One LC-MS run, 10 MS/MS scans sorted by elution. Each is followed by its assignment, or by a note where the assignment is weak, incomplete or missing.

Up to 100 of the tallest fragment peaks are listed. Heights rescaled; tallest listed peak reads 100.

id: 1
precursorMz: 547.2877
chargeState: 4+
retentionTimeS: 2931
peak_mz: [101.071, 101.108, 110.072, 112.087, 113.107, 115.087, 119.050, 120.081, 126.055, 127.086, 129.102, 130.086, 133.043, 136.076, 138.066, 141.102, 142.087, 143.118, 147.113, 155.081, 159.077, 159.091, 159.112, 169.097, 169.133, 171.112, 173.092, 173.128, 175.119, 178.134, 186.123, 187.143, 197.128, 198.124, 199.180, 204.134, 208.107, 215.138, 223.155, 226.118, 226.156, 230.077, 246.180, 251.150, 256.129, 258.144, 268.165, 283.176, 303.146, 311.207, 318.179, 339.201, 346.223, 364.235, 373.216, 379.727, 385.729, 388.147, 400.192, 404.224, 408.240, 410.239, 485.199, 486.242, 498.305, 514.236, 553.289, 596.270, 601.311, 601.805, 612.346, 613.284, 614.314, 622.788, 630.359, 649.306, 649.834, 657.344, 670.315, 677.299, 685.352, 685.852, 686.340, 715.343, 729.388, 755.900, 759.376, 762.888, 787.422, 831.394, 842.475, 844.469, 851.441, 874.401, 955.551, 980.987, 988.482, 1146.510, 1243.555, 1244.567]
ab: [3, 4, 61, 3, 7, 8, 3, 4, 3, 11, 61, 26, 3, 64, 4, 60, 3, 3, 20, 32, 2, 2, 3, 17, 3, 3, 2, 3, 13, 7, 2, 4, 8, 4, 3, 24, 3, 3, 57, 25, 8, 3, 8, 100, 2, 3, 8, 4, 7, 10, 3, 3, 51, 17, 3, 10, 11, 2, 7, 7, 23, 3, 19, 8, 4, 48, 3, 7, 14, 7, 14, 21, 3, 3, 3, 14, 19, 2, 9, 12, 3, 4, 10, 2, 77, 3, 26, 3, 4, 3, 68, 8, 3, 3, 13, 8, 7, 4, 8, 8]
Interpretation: KPGTNDYRPVQDLRE(+57.02)VNK
Match confidence: 20%
Runners-up: KPGTNDYRPVQDLREVNK(+57.02) (confidence 10%)
Fragment annotation (best match):
y1 147.113
y6²⁺ 408.240
y12²⁺ 787.422
y16²⁺ 980.987
b2 226.156
b3 283.176
b6 613.284
b12²⁺ 686.340
y1-H2O 129.102
y1-NH3 130.086
y5-NH3 685.352
b6-NH3 596.270
a1 101.108
immonium Q 101.071
immonium R-NH3 112.087
immonium Y 136.076

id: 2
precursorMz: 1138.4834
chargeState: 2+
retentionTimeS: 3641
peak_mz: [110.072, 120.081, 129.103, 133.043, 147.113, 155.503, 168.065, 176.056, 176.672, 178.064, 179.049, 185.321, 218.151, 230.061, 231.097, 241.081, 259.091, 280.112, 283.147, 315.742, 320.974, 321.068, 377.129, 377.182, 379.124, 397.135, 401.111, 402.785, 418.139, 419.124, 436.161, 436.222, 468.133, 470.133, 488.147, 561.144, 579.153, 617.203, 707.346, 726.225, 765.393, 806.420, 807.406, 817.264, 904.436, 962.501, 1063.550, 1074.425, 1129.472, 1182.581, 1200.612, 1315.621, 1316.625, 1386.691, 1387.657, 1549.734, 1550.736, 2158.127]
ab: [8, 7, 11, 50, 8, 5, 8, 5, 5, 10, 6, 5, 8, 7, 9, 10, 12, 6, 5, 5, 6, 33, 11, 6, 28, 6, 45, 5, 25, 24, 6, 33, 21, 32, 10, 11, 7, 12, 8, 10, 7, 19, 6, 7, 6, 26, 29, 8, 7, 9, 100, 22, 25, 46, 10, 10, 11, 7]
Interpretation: EEC(+57.02)C(+57.02)FYADHTGVVRDSMAK with an M+1 precursor
Match confidence: 99%
Explained intensity: 69%
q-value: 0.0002
Residues whose order the peaks leave open: G11-V12, R14-D15, S16-M17
Fragment annotation:
y1 147.113
y2 218.151
y4 436.222
y6 707.346
y7 806.420
y9 962.501
y10 1063.550
y11 1200.612
y12 1315.621
y13 1386.691
y14 1549.734
b2 259.091
b3 419.124
b4 579.153
b5 726.225
y1-H2O 129.103
b2-H2O 241.081
b3-H2O 401.111
b4-H2O 561.144
a2 231.097
precursor-NH3²⁺ 1129.472
internal C(+57.02)C(+57.02) 321.068
internal C(+57.02)C(+57.02)F 468.133
immonium H 110.072
immonium F 120.081
immonium C(cam) 133.043
y12 M+1 1316.625
y14 M+1 1550.736

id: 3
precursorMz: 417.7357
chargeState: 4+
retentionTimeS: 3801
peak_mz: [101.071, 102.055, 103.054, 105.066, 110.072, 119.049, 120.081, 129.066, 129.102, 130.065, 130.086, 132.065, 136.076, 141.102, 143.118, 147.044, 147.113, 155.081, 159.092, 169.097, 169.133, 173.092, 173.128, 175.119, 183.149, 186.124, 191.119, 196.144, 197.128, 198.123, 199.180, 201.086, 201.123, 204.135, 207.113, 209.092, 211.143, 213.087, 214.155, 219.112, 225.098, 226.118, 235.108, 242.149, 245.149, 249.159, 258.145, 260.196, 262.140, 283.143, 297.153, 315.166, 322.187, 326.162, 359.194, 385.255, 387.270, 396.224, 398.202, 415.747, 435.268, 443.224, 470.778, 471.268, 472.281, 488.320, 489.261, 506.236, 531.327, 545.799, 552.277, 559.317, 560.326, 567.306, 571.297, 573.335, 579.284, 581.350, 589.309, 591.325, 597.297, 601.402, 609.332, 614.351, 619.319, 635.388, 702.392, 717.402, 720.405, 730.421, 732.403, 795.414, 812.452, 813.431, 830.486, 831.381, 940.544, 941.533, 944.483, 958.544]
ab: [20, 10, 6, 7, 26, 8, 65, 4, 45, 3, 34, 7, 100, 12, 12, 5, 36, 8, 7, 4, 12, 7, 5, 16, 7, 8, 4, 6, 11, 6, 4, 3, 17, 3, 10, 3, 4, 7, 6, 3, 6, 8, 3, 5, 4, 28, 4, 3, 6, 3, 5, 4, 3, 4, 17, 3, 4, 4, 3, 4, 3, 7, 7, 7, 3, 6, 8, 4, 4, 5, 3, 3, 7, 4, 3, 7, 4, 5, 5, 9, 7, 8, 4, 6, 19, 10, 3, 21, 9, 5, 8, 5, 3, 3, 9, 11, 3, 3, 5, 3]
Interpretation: (+57.02)-AGKEPGLQIWRVEK
Match confidence: 45%
Runners-up: AGK(+57.02)EPGLQIWRVEK (confidence 15%); AGKE(+57.02)PGLQIWRVEK (confidence 10%)
Fragment annotation (best match):
y1 147.113
y4 531.327
y5 717.402
y6 830.486
y6²⁺ 415.747
y7 958.544
b1 129.066
b4 443.224
b6 597.297
y1-H2O 129.102
y1-NH3 130.086
y2-H2O 258.145
b3-NH3 297.153
b6-H2O 579.284
a1 101.071
internal GKE 315.166
internal PGLQ 396.224
internal WRVE 571.297
immonium E 102.055
immonium W 159.092

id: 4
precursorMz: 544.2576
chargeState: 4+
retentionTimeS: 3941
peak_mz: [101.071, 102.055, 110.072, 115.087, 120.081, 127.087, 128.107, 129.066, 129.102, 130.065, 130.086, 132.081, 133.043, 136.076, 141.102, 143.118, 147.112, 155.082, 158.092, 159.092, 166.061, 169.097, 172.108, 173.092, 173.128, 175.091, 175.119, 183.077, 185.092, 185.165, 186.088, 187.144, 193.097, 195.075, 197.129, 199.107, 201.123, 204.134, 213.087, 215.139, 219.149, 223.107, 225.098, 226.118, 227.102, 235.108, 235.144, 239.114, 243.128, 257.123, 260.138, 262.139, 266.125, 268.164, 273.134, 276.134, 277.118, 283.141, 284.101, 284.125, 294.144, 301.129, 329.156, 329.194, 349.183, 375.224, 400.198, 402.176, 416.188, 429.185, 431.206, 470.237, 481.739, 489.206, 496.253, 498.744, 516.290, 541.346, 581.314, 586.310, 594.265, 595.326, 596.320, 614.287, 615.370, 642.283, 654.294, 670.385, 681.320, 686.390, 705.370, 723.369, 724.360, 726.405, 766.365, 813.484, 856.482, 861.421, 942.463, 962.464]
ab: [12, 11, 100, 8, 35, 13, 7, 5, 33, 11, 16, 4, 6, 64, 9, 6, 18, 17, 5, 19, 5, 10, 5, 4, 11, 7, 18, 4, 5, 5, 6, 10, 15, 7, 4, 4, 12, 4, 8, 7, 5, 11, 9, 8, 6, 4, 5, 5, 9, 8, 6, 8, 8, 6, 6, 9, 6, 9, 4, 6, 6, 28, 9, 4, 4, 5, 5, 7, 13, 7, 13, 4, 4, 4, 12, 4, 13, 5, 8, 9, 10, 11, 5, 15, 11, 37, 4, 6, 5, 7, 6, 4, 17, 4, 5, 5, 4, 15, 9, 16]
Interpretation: GDRSPEPGQTWTHEVFSSR with an M+1 precursor
Match confidence: 99%
Explained intensity: 37%
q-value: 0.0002
Residues whose order the peaks leave open: G1-R3, P7-W11
Fragment annotation:
y1 175.119
y3 349.183
y4 496.253
y5 595.326
y6 724.360
y7 861.421
y8 962.464
y8²⁺ 481.739
y13²⁺ 766.365
b3 329.156
b4 416.188
b5²⁺ 257.123
b6 642.283
y1-NH3 158.092
a6 614.287
internal PGQ 283.141
internal EPG 284.125
internal RSPE 470.237
immonium Q 101.071
immonium E 102.055
immonium H 110.072
immonium F 120.081
immonium W 159.092

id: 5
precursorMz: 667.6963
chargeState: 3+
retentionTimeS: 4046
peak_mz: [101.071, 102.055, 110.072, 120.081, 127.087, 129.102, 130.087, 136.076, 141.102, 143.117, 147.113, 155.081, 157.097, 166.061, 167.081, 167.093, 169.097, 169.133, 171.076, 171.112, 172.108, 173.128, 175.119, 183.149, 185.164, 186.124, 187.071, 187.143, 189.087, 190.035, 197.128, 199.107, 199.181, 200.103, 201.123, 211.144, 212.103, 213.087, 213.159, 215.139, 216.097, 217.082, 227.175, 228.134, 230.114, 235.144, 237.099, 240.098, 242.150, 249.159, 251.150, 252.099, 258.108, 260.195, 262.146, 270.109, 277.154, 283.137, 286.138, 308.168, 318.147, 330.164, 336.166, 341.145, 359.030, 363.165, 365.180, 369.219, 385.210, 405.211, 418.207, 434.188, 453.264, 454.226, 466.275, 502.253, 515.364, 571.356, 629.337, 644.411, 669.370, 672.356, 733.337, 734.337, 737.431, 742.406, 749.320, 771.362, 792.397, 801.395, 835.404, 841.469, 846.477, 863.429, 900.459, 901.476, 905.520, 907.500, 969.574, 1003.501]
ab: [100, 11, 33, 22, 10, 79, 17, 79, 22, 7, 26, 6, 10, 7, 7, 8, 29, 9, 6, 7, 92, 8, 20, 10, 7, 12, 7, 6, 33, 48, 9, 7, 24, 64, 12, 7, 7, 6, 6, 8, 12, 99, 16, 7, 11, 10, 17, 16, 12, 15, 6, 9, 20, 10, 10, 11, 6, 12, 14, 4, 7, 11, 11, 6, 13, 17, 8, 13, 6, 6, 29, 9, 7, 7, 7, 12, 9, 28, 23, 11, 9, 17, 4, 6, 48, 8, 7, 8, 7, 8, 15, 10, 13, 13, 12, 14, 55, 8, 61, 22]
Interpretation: (+57.02)-AAYLQENGKPLDEVLRK
Match confidence: 40%
Fragment annotation:
y1 147.113
y4 515.364
y5 644.411
y8 969.574
b2 200.103
b3 363.165
y1-H2O 129.102
y1-NH3 130.087
y6-NH3 742.406
a1 101.071
a2 172.108
internal YLQ 405.211
immonium E 102.055
immonium Y 136.076

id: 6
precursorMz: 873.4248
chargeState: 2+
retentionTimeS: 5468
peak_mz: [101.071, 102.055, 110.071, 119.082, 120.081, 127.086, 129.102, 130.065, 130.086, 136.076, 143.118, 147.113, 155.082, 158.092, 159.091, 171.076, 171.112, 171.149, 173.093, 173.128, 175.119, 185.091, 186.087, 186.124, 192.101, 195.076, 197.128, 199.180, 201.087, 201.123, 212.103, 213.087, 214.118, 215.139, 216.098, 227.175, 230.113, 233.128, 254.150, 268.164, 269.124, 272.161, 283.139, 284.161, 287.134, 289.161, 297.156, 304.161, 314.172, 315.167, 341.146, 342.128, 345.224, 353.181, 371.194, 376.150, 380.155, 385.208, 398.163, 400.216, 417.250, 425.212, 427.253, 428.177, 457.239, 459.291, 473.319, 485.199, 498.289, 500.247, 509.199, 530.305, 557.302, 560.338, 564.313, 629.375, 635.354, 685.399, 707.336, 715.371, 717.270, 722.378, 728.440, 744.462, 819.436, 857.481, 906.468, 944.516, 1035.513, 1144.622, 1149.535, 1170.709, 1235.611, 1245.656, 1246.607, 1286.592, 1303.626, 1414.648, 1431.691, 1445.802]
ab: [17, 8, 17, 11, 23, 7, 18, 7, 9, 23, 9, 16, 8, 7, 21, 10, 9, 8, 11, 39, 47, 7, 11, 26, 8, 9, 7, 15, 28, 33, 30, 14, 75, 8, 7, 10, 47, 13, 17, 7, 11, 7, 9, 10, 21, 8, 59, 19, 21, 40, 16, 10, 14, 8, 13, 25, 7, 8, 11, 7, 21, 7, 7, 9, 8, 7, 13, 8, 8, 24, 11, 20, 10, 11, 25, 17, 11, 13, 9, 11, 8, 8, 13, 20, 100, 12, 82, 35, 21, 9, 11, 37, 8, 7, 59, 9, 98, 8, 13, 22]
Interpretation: (+43.01)-GITQGPNESPSAFLER
Match confidence: 90%
Explained intensity: 55%
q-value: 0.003
Residues whose order the peaks leave open: G1-I2, P6-N7
Fragment annotation:
y1 175.119
y2 304.161
y3 417.250
y4 564.313
y5 635.354
y6 722.378
y7 819.436
y8 906.468
y9 1035.513
y11 1246.607
y12 1303.626
y13 1431.691
b2 214.118
b3 315.167
b5 500.247
y1-NH3 158.092
y2-NH3 287.134
y3-NH3 400.216
y12-NH3 1286.592
y13-NH3 1414.648
y13-H2O²⁺ 707.336
b3-H2O 297.156
b4-H2O 425.212
a2 186.124
internal GP-CO 127.086
internal GP 155.082
internal SP 185.091
internal QG 186.087
internal IT-H2O 197.128
internal PN 212.103
internal IT 215.139
internal TQ 230.113
internal GPN 269.124
internal QGP 283.139
internal PNE 341.146
internal PNES 428.177
immonium Q 101.071
immonium E 102.055
immonium F 120.081

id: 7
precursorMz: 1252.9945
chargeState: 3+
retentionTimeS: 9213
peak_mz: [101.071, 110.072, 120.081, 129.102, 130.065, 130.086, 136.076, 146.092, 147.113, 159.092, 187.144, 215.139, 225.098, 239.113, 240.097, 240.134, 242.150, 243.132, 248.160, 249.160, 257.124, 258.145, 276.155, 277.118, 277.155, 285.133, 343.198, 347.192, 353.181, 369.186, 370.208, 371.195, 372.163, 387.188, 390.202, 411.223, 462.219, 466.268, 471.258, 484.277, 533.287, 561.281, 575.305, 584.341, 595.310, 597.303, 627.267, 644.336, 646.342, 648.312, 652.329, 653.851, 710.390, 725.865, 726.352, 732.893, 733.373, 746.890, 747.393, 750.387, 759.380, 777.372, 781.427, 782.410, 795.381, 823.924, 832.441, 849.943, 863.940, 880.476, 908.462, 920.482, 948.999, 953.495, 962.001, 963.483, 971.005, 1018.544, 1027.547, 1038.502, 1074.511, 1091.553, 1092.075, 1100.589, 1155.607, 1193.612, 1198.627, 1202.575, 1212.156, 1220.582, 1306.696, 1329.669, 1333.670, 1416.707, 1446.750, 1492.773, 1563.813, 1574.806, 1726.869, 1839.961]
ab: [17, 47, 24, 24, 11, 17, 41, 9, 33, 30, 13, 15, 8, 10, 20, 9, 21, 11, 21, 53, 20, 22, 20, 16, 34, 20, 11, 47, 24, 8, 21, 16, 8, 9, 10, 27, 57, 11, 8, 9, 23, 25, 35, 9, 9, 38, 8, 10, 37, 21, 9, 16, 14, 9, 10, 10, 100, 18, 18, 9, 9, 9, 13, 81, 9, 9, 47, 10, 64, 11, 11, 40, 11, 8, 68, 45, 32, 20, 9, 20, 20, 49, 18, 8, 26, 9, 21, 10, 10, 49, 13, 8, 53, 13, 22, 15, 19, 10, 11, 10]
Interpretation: YIFHSFIERLWAYLTIQQLLEQMVSALDAEK with an M+1 precursor
Match confidence: 99%
Explained intensity: 80%
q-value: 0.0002
Residues whose order the peaks leave open: Y1-I2, F3-H4, E8-R9, E21-Q22
Fragment annotation:
y1 147.113
y2 276.155
y3 347.192
y4 462.219
y5 575.305
y6 646.342
y7 733.373
y8 832.441
y9 963.483
y11 1220.582
y12 1333.670
y13 1446.750
y14 1574.806
b2 277.155
b4 561.281
b5 648.312
b6 795.381
b7 908.462
b9 1193.612
b9²⁺ 597.303
b10 1306.696
b10²⁺ 653.851
b11 1492.773
b11²⁺ 746.890
b12 1563.813
b12²⁺ 782.410
b13 1726.869
b13²⁺ 863.940
b14 1839.961
b14²⁺ 920.482
b15²⁺ 971.005
b16²⁺ 1027.547
b18²⁺ 1155.607
b19²⁺ 1212.156
y1-H2O 129.102
y1-NH3 130.086
y2-H2O 258.145
y10-NH3 1074.511
y11-H2O 1202.575
b6-H2O 777.372
b15-H2O²⁺ 962.001
b16-H2O²⁺ 1018.544
a2 249.160
a4 533.287
a7 880.476
internal LT-CO 187.144
internal LT 215.139
internal HS 225.098
internal IQ 242.150
internal IE 243.132
internal QQ 257.124
internal FH 285.133
internal TIQ 343.198
internal LEQ-H2O 353.181
internal IQQ 370.208
internal LEQ 371.195
internal SALD 387.188
internal FIE 390.202
internal TIQQ 471.258
internal QLLE 484.277
immonium Q 101.071
immonium H 110.072
immonium F 120.081
immonium Y 136.076
immonium W 159.092
b11²⁺ M+1 747.393

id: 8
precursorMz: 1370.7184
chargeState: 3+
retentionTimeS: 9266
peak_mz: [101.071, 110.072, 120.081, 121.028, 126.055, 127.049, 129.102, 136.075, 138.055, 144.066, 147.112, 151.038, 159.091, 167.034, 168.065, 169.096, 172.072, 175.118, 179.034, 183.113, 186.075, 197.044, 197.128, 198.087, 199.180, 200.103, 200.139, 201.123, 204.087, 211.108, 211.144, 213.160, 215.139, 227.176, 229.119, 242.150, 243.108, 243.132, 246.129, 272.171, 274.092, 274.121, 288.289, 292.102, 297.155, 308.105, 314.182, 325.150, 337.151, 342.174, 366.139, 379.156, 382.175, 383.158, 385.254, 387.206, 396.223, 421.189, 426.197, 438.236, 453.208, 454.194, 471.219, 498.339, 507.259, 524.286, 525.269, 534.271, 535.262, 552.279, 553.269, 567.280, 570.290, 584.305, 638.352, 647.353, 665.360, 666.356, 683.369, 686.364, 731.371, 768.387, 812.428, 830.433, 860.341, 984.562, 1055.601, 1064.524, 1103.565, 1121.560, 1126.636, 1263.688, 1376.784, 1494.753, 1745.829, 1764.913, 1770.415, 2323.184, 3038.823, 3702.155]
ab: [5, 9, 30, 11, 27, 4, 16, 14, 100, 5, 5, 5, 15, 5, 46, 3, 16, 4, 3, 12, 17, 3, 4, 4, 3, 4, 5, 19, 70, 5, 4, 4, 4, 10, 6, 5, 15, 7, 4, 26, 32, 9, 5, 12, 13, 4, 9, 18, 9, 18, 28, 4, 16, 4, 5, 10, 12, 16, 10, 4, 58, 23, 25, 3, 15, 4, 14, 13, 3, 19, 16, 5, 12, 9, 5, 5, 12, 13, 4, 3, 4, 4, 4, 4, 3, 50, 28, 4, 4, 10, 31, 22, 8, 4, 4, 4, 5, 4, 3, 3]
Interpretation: EVGNAVLFC(+57.02)LLIEQSLSLEEVC(+57.02)DLLHAAPFQNILPR with an M+2 precursor
Match confidence: 75%
Runners-up: EVGNAVLFC(+57.02)LLIEQ(+0.98)SLSLEEVC(+57.02)DLLHAAPFQNILPR with an M+1 precursor (confidence 15%)
Fragment annotation (best match):
y1 175.118
y2 272.171
y3 385.254
y4 498.339
y8 984.562
y9 1055.601
y10 1126.636
y11 1263.688
y12 1376.784
y15 1764.913
b2 229.119
b5 471.219
b6 570.290
b7 683.369
b8 830.433
b10 1103.565
y26-NH3²⁺ 1494.753
b2-H2O 211.108
b4-H2O 382.175
b4-NH3 383.158
b5-H2O 453.208
b5-NH3 454.194
b6-H2O 552.279
b6-NH3 553.269
b7-H2O 665.360
b7-NH3 666.356
b8-H2O 812.428
a2 201.123
internal GNA 243.108
internal VGNA 342.174
internal C(+57.02)LL 387.206
internal LFC(+57.02) 421.189
internal LFC(+57.02)L 534.271
immonium Q 101.071
immonium H 110.072
immonium F 120.081

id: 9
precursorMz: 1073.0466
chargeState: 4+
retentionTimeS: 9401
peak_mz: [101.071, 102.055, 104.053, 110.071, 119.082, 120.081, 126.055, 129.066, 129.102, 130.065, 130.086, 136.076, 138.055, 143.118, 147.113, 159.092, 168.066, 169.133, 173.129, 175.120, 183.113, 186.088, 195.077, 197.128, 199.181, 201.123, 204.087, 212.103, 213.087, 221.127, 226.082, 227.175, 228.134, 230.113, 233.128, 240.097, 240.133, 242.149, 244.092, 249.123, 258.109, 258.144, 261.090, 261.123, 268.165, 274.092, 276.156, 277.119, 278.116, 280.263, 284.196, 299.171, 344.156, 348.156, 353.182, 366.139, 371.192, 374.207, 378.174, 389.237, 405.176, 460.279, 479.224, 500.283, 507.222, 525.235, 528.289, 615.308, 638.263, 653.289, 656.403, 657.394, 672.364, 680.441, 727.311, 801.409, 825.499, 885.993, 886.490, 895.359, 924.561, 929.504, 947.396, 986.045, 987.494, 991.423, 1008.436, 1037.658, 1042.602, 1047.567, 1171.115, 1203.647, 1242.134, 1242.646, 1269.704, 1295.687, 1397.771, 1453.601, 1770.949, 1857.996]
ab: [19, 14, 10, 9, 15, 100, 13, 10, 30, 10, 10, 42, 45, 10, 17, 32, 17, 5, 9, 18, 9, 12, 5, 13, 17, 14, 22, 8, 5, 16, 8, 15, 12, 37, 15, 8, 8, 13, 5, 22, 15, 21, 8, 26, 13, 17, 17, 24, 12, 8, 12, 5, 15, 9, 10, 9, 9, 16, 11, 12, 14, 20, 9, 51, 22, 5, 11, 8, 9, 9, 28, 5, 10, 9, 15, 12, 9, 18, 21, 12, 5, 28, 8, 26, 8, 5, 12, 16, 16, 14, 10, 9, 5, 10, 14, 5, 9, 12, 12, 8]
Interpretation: TQNYMQELMENAVFTFEQLLSPYLQGEASRIPVAIEK with an M+1 precursor
Match confidence: 70%
Runners-up: TQNYMQELMENAVFTFEQ(+0.98)LLSPYLQGEASRIPVAIEK (confidence 15%)
Fragment annotation (best match):
y1 147.113
y2 276.156
y3 389.237
y4 460.279
y6 656.403
y12 1269.704
y13 1397.771
y16 1770.949
y16²⁺ 885.993
y17 1857.996
y17²⁺ 929.504
y18²⁺ 986.045
y19²⁺ 1042.602
b2 230.113
b3 344.156
b4 507.222
b5 638.263
b7 895.359
b8 1008.436
b12 1453.601
y1-H2O 129.102
y1-NH3 130.086
y2-H2O 258.144
b2-H2O 212.103
b2-NH3 213.087
b8-NH3 991.423
a4 479.224
internal GEA-H2O 240.097
internal GEA 258.109
internal PVA 268.165
internal VAI 284.196
internal LQG 299.171
internal SPY 348.156
internal QEL-H2O 353.182
internal QEL 371.192
internal PYL 374.207
internal FEQ 405.176
internal FTFE 525.235
immonium Q 101.071
immonium E 102.055
immonium M 104.053
immonium F 120.081
immonium Y 136.076
y16²⁺ M+1 886.490

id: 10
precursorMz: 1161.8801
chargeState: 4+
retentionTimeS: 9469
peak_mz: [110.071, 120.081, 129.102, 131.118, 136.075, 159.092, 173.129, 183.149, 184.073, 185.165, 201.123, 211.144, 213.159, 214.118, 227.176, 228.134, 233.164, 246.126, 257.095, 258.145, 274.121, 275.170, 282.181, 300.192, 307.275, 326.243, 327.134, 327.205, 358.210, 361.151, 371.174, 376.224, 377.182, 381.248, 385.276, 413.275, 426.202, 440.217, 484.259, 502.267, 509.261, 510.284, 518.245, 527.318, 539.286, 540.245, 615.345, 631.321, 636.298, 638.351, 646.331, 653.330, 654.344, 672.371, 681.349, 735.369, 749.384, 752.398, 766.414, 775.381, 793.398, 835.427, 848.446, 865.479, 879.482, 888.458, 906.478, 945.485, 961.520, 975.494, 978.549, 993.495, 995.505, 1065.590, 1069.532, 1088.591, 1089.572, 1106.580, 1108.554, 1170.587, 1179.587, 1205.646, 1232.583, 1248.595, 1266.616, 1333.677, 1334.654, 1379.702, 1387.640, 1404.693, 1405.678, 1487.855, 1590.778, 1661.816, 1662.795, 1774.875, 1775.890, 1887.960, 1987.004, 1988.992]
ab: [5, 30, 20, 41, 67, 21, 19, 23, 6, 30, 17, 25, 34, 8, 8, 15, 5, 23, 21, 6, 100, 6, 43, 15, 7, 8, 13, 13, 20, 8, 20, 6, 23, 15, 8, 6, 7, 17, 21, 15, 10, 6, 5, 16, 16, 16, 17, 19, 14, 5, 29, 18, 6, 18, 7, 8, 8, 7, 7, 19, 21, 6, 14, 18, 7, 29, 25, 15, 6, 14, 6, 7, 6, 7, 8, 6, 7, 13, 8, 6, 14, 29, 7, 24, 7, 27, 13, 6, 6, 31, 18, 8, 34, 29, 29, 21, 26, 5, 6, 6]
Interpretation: IC(+57.02)PLFSGIGYASIVIVSLLNVYYIVILAWATYYLFHSFQK with an M+2 precursor
Match confidence: 95%
Explained intensity: 69%
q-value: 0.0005
Residues whose order the peaks leave open: I1-C2, S6-G7, V14-V25, A30-Y32, H36-F38, Q39-K40
Fragment annotation:
y2 275.170
y5 646.331
y6 793.398
y7 906.478
y8 1069.532
y11 1404.693
y12 1590.778
y13 1661.816
y14 1774.875
y15 1887.960
y27³⁺ 1088.591
b2 274.121
b3 371.174
b4 484.259
b5 631.321
b7 775.381
b8 888.458
b9 945.485
b10 1108.554
b11 1179.587
b12 1266.616
b13 1379.702
y1-H2O 129.102
y2-NH3 258.145
b12-H2O 1248.595
a2 246.126
internal SI-CO 173.129
internal PL-CO 183.149
internal IV-CO 185.165
internal SI 201.123
internal PL 211.144
internal IV 213.159
internal NV 214.118
internal LL 227.176
internal LN 228.134
internal SIV-H2O 282.181
internal SIV 300.192
internal IVI 326.243
internal YY 327.134
internal LNV 327.205
internal PLF 358.210
internal YIV 376.224
internal NVY 377.182
internal SIVI 413.275
internal VYY 426.202
internal YYI 440.217
internal PLFSG 502.267
internal C(+57.02)PLF 518.245
internal VYYI 539.286
internal NVYY 540.245
internal PLFSGI 615.345
immonium H 110.071
immonium F 120.081
immonium Y 136.075
immonium W 159.092
y14 M+1 1775.890

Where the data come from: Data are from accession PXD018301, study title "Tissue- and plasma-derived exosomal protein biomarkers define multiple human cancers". Organisms in this study: Homo sapiens and Mus musculus. Conditions of this sample: strain: Pan02 (pancreatic cancer cell line); material: exosomes from cell culture supernatant; extract: sequential ultracentrifugation, tryptic digest. The digest was prepared with trypsin. Which fragmentation method? HCD.